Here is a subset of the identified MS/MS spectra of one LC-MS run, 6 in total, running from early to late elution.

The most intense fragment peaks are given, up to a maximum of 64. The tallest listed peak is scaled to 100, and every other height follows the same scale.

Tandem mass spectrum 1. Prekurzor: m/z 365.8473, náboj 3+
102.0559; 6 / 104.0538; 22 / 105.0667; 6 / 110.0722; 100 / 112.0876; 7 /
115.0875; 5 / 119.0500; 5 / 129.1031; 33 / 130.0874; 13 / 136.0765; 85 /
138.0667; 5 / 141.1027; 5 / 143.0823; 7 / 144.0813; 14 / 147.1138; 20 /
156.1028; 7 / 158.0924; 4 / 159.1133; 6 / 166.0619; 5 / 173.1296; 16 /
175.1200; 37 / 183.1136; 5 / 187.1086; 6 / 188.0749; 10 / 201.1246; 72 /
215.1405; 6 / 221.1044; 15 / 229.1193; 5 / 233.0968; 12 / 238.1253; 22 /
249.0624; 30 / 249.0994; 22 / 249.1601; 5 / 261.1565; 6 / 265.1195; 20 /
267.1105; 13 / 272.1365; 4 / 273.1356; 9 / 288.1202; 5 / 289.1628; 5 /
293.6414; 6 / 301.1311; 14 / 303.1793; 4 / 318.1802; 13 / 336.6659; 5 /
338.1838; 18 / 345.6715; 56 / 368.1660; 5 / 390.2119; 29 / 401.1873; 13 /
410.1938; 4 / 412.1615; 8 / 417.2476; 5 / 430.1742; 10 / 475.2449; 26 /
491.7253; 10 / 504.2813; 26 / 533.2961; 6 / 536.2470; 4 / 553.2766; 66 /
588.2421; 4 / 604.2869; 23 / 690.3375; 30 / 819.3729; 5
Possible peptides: {"IYEHYTNR": 0.99}
Share of listed intensity explained: 54%
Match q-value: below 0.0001
Marked peaks:
102.0559; 6 <imm E> / 104.0538; 22 <none> / 105.0667; 6 <none> / 110.0722; 100 <imm H> / 112.0876; 7 <imm R-NH3> /
115.0875; 5 <none> / 119.0500; 5 <none> / 129.1031; 33 <none> / 130.0874; 13 <none> / 136.0765; 85 <imm Y> /
138.0667; 5 <none> / 141.1027; 5 <none> / 143.0823; 7 <none> / 144.0813; 14 <none> / 147.1138; 20 <none> /
156.1028; 7 <none> / 158.0924; 4 <y1-NH3> / 159.1133; 6 <none> / 166.0619; 5 <none> / 173.1296; 16 <none> /
175.1200; 37 <y1> / 183.1136; 5 <none> / 187.1086; 6 <none> / 188.0749; 10 <none> / 201.1246; 72 <none> /
215.1405; 6 <none> / 221.1044; 15 <none> / 229.1193; 5 <none> / 233.0968; 12 <none> / 238.1253; 22 <none> /
249.0624; 30 <none> / 249.0994; 22 <int. EH-H2O> / 249.1601; 5 <a2> / 261.1565; 6 <none> / 265.1195; 20 <int. YT> /
267.1105; 13 <int. EH> / 272.1365; 4 <b4(2+)> / 273.1356; 9 <int. HY-CO> / 288.1202; 5 <none> / 289.1628; 5 <y2> /
293.6414; 6 <none> / 301.1311; 14 <int. HY> / 303.1793; 4 <none> / 318.1802; 13 <none> / 336.6659; 5 <y5-H2O(2+)> /
338.1838; 18 <none> / 345.6715; 56 <y5(2+)> / 368.1660; 5 <none> / 390.2119; 29 <y3> / 401.1873; 13 <y6-H2O(2+)> /
410.1938; 4 <y6(2+)> / 412.1615; 8 <int. YEH-H2O> / 417.2476; 5 <none> / 430.1742; 10 <int. YEH> / 475.2449; 26 <none> /
491.7253; 10 <y7(2+)> / 504.2813; 26 <none> / 533.2961; 6 <none> / 536.2470; 4 <y4-NH3> / 553.2766; 66 <y4> /
588.2421; 4 <none> / 604.2869; 23 <none> / 690.3375; 30 <y5> / 819.3729; 5 <y6>

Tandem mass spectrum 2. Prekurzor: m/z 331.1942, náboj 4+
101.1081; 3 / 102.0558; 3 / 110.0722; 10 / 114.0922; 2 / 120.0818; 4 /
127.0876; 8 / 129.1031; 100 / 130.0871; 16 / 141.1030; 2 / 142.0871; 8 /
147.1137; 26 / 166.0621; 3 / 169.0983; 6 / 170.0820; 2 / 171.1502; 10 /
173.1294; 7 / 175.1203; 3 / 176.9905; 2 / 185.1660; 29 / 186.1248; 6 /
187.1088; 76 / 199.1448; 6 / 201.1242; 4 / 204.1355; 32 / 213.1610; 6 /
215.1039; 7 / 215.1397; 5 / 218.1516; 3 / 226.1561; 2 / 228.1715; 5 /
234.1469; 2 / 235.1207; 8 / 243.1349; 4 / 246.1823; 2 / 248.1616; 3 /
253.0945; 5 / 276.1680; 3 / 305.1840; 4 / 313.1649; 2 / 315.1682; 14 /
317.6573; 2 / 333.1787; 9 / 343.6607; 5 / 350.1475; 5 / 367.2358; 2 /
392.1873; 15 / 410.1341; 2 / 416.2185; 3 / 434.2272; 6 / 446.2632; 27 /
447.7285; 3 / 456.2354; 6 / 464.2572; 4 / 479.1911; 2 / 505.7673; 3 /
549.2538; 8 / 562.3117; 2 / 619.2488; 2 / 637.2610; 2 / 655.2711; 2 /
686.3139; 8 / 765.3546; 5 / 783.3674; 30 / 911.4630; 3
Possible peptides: {"VVIVKPHDEGTK": 0.99}
Share of listed intensity explained: 47%
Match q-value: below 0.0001
Marked peaks:
101.1081; 3 <imm K> / 102.0558; 3 <imm E> / 110.0722; 10 <imm H> / 114.0922; 2 <none> / 120.0818; 4 <none> /
127.0876; 8 <none> / 129.1031; 100 <y1-H2O> / 130.0871; 16 <y1-NH3> / 141.1030; 2 <none> / 142.0871; 8 <none> /
147.1137; 26 <y1> / 166.0621; 3 <none> / 169.0983; 6 <none> / 170.0820; 2 <none> / 171.1502; 10 <a2> /
173.1294; 7 <none> / 175.1203; 3 <none> / 176.9905; 2 <none> / 185.1660; 29 <none> / 186.1248; 6 <none> /
187.1088; 76 <none> / 199.1448; 6 <b2> / 201.1242; 4 <none> / 204.1355; 32 <none> / 213.1610; 6 <none> /
215.1039; 7 <none> / 215.1397; 5 <none> / 218.1516; 3 <none> / 226.1561; 2 <none> / 228.1715; 5 <none> /
234.1469; 2 <none> / 235.1207; 8 <none> / 243.1349; 4 <none> / 246.1823; 2 <none> / 248.1616; 3 <y2> /
253.0945; 5 <none> / 276.1680; 3 <none> / 305.1840; 4 <y3> / 313.1649; 2 <none> / 315.1682; 14 <none> /
317.6573; 2 <none> / 333.1787; 9 <none> / 343.6607; 5 <y6(2+)> / 350.1475; 5 <int. PHD> / 367.2358; 2 <none> /
392.1873; 15 <y7(2+)> / 410.1341; 2 <none> / 416.2185; 3 <y4-H2O> / 434.2272; 6 <y4> / 446.2632; 27 <none> /
447.7285; 3 <none> / 456.2354; 6 <y8(2+)> / 464.2572; 4 <none> / 479.1911; 2 <int. PHDE> / 505.7673; 3 <y9(2+)> /
549.2538; 8 <y5> / 562.3117; 2 <y10(2+)> / 619.2488; 2 <none> / 637.2610; 2 <int. PHDEGT> / 655.2711; 2 <none> /
686.3139; 8 <y6> / 765.3546; 5 <y7-H2O> / 783.3674; 30 <y7> / 911.4630; 3 <y8>

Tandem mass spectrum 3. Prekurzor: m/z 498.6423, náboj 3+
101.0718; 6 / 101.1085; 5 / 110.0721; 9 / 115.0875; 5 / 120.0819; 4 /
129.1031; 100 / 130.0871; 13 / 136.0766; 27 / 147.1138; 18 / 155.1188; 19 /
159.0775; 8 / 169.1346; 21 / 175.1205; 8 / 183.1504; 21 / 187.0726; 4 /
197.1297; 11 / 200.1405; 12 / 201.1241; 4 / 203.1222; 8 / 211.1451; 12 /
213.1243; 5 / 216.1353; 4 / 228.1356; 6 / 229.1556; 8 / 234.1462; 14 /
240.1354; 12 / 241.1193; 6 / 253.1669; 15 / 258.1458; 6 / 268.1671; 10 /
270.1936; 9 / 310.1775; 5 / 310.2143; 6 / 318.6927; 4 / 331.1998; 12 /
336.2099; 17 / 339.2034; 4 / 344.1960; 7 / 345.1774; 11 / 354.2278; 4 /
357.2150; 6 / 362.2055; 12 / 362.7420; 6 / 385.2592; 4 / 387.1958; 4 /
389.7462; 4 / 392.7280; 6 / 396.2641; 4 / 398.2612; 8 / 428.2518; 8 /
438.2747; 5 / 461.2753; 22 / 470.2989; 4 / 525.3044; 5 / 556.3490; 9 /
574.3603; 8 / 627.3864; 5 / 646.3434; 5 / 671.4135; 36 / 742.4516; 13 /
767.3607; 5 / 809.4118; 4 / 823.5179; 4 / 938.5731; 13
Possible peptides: {"KEVAKPVAPIVQSK": 0.99}
Share of listed intensity explained: 56%
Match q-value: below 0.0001
Marked peaks:
101.0718; 6 <imm Q> / 101.1085; 5 <a1> / 110.0721; 9 <none> / 115.0875; 5 <none> / 120.0819; 4 <none> /
129.1031; 100 <y1-H2O> / 130.0871; 13 <y1-NH3> / 136.0766; 27 <none> / 147.1138; 18 <y1> / 155.1188; 19 <none> /
159.0775; 8 <none> / 169.1346; 21 <none> / 175.1205; 8 <none> / 183.1504; 21 <none> / 187.0726; 4 <none> /
197.1297; 11 <none> / 200.1405; 12 <none> / 201.1241; 4 <none> / 203.1222; 8 <none> / 211.1451; 12 <none> /
213.1243; 5 <none> / 216.1353; 4 <y2-H2O> / 228.1356; 6 <none> / 229.1556; 8 <none> / 234.1462; 14 <y2> /
240.1354; 12 <b2-H2O> / 241.1193; 6 <b2-NH3> / 253.1669; 15 <none> / 258.1458; 6 <b2> / 268.1671; 10 <int. PVA> /
270.1936; 9 <none> / 310.1775; 5 <none> / 310.2143; 6 <int. PIV> / 318.6927; 4 <b6-NH3(2+)> / 331.1998; 12 <none> /
336.2099; 17 <y6(2+)> / 339.2034; 4 <b3-H2O> / 344.1960; 7 <y3-H2O> / 345.1774; 11 <y3-NH3> / 354.2278; 4 <none> /
357.2150; 6 <b3> / 362.2055; 12 <y3> / 362.7420; 6 <none> / 385.2592; 4 <none> / 387.1958; 4 <none> /
389.7462; 4 <none> / 392.7280; 6 <none> / 396.2641; 4 <int. VAKP> / 398.2612; 8 <none> / 428.2518; 8 <b4> /
438.2747; 5 <int. PIVQ> / 461.2753; 22 <y4> / 470.2989; 4 <none> / 525.3044; 5 <int. PIVQS> / 556.3490; 9 <b5> /
574.3603; 8 <y5> / 627.3864; 5 <none> / 646.3434; 5 <none> / 671.4135; 36 <y6> / 742.4516; 13 <y7> /
767.3607; 5 <none> / 809.4118; 4 <none> / 823.5179; 4 <none> / 938.5731; 13 <y9>

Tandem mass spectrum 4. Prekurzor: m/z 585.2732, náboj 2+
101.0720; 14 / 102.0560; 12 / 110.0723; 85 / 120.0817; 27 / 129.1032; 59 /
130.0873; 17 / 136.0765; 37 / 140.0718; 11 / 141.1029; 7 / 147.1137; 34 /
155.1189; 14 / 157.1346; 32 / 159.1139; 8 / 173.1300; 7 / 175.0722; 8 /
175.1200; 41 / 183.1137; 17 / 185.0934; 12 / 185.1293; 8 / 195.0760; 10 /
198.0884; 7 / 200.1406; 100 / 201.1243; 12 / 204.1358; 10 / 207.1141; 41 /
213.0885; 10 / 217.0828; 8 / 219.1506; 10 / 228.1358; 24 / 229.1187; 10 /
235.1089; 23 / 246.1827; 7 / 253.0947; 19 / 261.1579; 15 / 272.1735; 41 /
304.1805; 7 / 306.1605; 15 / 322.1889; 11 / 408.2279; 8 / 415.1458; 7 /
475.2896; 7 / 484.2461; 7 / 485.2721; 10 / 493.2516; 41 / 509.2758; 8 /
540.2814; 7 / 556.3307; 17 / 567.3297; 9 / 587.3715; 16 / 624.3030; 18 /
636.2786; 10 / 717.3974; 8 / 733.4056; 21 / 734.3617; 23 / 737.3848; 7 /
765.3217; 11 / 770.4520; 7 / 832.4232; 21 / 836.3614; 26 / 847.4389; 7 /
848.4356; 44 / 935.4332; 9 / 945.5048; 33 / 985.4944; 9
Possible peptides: {"ETDSIDTFNK": 0.90}
Share of listed intensity explained: 18%
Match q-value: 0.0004
Marked peaks:
101.0720; 14 <none> / 102.0560; 12 <a1> / 110.0723; 85 <none> / 120.0817; 27 <imm F> / 129.1032; 59 <y1-H2O> /
130.0873; 17 <y1-NH3> / 136.0765; 37 <none> / 140.0718; 11 <none> / 141.1029; 7 <none> / 147.1137; 34 <y1> /
155.1189; 14 <none> / 157.1346; 32 <none> / 159.1139; 8 <none> / 173.1300; 7 <none> / 175.0722; 8 <none> /
175.1200; 41 <none> / 183.1137; 17 <none> / 185.0934; 12 <none> / 185.1293; 8 <none> / 195.0760; 10 <none> /
198.0884; 7 <none> / 200.1406; 100 <none> / 201.1243; 12 <none> / 204.1358; 10 <none> / 207.1141; 41 <none> /
213.0885; 10 <b2-H2O> / 217.0828; 8 <none> / 219.1506; 10 <none> / 228.1358; 24 <none> / 229.1187; 10 <none> /
235.1089; 23 <none> / 246.1827; 7 <none> / 253.0947; 19 <none> / 261.1579; 15 <y2> / 272.1735; 41 <none> /
304.1805; 7 <none> / 306.1605; 15 <none> / 322.1889; 11 <none> / 408.2279; 8 <y3> / 415.1458; 7 <b4-H2O> /
475.2896; 7 <none> / 484.2461; 7 <none> / 485.2721; 10 <none> / 493.2516; 41 <none> / 509.2758; 8 <y4> /
540.2814; 7 <none> / 556.3307; 17 <none> / 567.3297; 9 <none> / 587.3715; 16 <none> / 624.3030; 18 <y5> /
636.2786; 10 <none> / 717.3974; 8 <none> / 733.4056; 21 <none> / 734.3617; 23 <none> / 737.3848; 7 <y6> /
765.3217; 11 <none> / 770.4520; 7 <none> / 832.4232; 21 <none> / 836.3614; 26 <none> / 847.4389; 7 <none> /
848.4356; 44 <none> / 935.4332; 9 <none> / 945.5048; 33 <none> / 985.4944; 9 <none>

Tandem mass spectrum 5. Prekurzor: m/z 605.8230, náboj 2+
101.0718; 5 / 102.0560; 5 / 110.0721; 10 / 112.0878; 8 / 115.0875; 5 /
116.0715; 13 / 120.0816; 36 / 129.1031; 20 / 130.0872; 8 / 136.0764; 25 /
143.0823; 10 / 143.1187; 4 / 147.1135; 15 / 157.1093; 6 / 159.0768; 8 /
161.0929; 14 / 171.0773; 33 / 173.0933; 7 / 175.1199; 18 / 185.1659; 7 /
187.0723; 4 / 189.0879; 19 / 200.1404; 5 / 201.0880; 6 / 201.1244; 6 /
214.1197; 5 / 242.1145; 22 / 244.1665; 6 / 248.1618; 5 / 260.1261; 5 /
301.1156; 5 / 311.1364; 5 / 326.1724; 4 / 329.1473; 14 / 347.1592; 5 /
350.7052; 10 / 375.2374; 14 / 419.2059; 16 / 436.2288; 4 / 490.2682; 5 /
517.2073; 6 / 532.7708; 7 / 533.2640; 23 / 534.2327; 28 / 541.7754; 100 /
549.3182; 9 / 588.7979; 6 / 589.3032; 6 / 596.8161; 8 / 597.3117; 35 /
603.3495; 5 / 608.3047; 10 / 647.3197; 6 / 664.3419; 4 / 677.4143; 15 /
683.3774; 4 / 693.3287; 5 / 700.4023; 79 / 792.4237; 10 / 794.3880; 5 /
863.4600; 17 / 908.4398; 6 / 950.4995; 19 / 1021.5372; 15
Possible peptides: {"RFDDLFNRK": 0.99}
Share of listed intensity explained: 26%
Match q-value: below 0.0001
Marked peaks:
101.0718; 5 <none> / 102.0560; 5 <none> / 110.0721; 10 <none> / 112.0878; 8 <imm R-NH3> / 115.0875; 5 <none> /
116.0715; 13 <none> / 120.0816; 36 <imm F> / 129.1031; 20 <y1-H2O> / 130.0872; 8 <y1-NH3> / 136.0764; 25 <none> /
143.0823; 10 <none> / 143.1187; 4 <none> / 147.1135; 15 <y1> / 157.1093; 6 <none> / 159.0768; 8 <none> /
161.0929; 14 <none> / 171.0773; 33 <none> / 173.0933; 7 <none> / 175.1199; 18 <none> / 185.1659; 7 <none> /
187.0723; 4 <none> / 189.0879; 19 <none> / 200.1404; 5 <none> / 201.0880; 6 <none> / 201.1244; 6 <none> /
214.1197; 5 <none> / 242.1145; 22 <none> / 244.1665; 6 <none> / 248.1618; 5 <none> / 260.1261; 5 <none> /
301.1156; 5 <none> / 311.1364; 5 <none> / 326.1724; 4 <none> / 329.1473; 14 <none> / 347.1592; 5 <none> /
350.7052; 10 <none> / 375.2374; 14 <none> / 419.2059; 16 <b3> / 436.2288; 4 <none> / 490.2682; 5 <none> /
517.2073; 6 <b4-NH3> / 532.7708; 7 <b8(2+)> / 533.2640; 23 <none> / 534.2327; 28 <b4> / 541.7754; 100 <none> /
549.3182; 9 <none> / 588.7979; 6 <none> / 589.3032; 6 <none> / 596.8161; 8 <precursor-H2O(2+)> / 597.3117; 35 <precursor-NH3(2+)> /
603.3495; 5 <none> / 608.3047; 10 <none> / 647.3197; 6 <b5> / 664.3419; 4 <none> / 677.4143; 15 <y5> /
683.3774; 4 <none> / 693.3287; 5 <none> / 700.4023; 79 <none> / 792.4237; 10 <none> / 794.3880; 5 <b6> /
863.4600; 17 <none> / 908.4398; 6 <b7> / 950.4995; 19 <none> / 1021.5372; 15 <none>

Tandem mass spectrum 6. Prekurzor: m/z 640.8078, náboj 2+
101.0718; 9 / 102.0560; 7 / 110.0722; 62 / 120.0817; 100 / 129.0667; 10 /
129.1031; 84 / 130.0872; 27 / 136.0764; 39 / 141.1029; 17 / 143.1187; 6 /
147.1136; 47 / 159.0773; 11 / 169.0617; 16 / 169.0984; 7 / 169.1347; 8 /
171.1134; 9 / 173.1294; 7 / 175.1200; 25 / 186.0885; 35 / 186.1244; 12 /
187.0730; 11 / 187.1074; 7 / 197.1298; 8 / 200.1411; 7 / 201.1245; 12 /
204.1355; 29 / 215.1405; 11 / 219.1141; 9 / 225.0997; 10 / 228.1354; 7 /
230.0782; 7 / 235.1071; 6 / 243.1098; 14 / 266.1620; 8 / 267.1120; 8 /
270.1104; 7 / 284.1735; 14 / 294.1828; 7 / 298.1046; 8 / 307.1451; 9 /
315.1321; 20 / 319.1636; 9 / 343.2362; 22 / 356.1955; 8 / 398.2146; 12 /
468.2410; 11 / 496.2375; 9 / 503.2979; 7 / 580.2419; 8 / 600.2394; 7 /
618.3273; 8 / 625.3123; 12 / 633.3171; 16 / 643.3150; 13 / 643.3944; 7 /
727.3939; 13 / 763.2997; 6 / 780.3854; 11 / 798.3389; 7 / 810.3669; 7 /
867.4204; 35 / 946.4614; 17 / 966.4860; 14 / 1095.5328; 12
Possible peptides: {"GQEVSFGC[Carbamidomethyl]IQR": 0.99}
Share of listed intensity explained: 30%
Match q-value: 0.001
Marked peaks:
101.0718; 9 <imm Q> / 102.0560; 7 <imm E> / 110.0722; 62 <none> / 120.0817; 100 <imm F> / 129.0667; 10 <none> /
129.1031; 84 <none> / 130.0872; 27 <none> / 136.0764; 39 <none> / 141.1029; 17 <none> / 143.1187; 6 <none> /
147.1136; 47 <none> / 159.0773; 11 <none> / 169.0617; 16 <b2-NH3> / 169.0984; 7 <none> / 169.1347; 8 <none> /
171.1134; 9 <none> / 173.1294; 7 <none> / 175.1200; 25 <y1> / 186.0885; 35 <b2> / 186.1244; 12 <none> /
187.0730; 11 <none> / 187.1074; 7 <none> / 197.1298; 8 <none> / 200.1411; 7 <none> / 201.1245; 12 <none> /
204.1355; 29 <none> / 215.1405; 11 <none> / 219.1141; 9 <none> / 225.0997; 10 <none> / 228.1354; 7 <none> /
230.0782; 7 <none> / 235.1071; 6 <none> / 243.1098; 14 <none> / 266.1620; 8 <none> / 267.1120; 8 <none> /
270.1104; 7 <none> / 284.1735; 14 <none> / 294.1828; 7 <none> / 298.1046; 8 <b3-NH3> / 307.1451; 9 <none> /
315.1321; 20 <b3> / 319.1636; 9 <none> / 343.2362; 22 <none> / 356.1955; 8 <none> / 398.2146; 12 <none> /
468.2410; 11 <none> / 496.2375; 9 <none> / 503.2979; 7 <none> / 580.2419; 8 <none> / 600.2394; 7 <none> /
618.3273; 8 <none> / 625.3123; 12 <none> / 633.3171; 16 <y5> / 643.3150; 13 <none> / 643.3944; 7 <none> /
727.3939; 13 <none> / 763.2997; 6 <none> / 780.3854; 11 <y6> / 798.3389; 7 <none> / 810.3669; 7 <none> /
867.4204; 35 <y7> / 946.4614; 17 <none> / 966.4860; 14 <y8> / 1095.5328; 12 <y9>

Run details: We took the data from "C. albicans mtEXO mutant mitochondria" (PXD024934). Source organism: Candida albicans. The study examines how loss of the main mitochondrial RNA-degrading complex (mtEXO) changes the mitochondrial proteome of Candida albicans. Proteins from mitochondria isolated from mutant and control strains were compared by LC-MS/MS. Experimental condition: material: isolated mitochondria; extract: FASP trypsin digest. The proteins underwent trypsin digestion. How were the spectra acquired? On LTQ Orbitrap Elite, using HCD.